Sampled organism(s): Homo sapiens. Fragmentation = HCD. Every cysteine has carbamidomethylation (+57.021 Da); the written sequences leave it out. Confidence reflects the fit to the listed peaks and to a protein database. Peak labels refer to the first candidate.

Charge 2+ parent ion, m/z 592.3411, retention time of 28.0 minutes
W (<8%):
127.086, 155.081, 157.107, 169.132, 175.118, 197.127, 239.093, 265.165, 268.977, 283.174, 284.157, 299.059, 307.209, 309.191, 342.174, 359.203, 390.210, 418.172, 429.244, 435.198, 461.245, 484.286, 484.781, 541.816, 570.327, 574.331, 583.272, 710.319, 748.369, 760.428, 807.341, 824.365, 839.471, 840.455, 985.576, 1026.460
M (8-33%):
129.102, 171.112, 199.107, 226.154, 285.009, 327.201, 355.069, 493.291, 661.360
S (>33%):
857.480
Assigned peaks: 175.118 (y1 +R), 390.210 (y3 +TN), 461.245 (y4 +A), 574.331 (y5 +I), 661.360 (y6 +S), 760.428 (y7 +V), 857.480 (y8 +P), 429.244 (y8^2), 985.576 (y9 +K), 493.291 (y9^2), 541.816 (y10^2 +P), 199.107 (b2 +TP), 327.201 (b3 +K), 157.107 (y1-H2O), 839.471 (y8-H2O), 840.455 (y8-NH3), 484.286 (y9-H2O^2), 484.781 (y9-NH3^2), 309.191 (b3-H2O), 171.112 (a2), 169.132 (internal PV-CO), 197.127 (internal PV), 226.154 (internal PK)
Match: TPKPVSIATNR, probability 0.99
Mods: none | Elemental formula: C51H90N16O16 | Matched intensity: 68% | Bonds covered: 9 of 10 | Measured neutral mass: 1182.668 Da | Residues the ladder does not order: T9-N10